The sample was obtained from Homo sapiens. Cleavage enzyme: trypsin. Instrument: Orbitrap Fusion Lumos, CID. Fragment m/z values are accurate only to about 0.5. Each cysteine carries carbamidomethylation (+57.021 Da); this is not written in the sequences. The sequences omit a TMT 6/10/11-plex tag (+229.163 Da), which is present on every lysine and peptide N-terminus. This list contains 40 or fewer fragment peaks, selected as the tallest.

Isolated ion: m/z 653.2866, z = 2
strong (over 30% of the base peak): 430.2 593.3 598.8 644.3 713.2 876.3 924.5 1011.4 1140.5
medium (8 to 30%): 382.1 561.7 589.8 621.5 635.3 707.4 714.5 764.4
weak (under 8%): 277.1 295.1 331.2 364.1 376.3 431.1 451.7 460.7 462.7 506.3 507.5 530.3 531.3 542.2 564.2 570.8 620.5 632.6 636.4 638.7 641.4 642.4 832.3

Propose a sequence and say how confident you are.
TVYGGGCSEM(+15.99) (confident)

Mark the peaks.
277.1 y2-H2O
295.1 y2
331.2 b1
364.1 y3-H2O
382.1 y3
430.2 b2
431.1 b2 M+1
542.2 y4
593.3 b3
644.3 prec-H2O++
707.4 b5
713.2 y7
764.4 b6
876.3 y8
924.5 b7
1011.4 b8
1140.5 b9

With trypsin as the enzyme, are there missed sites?
No.

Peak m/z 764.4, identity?
m/z 764.4 is identified as b6, representing the first 6 residues (TVYGGG), charge 1+.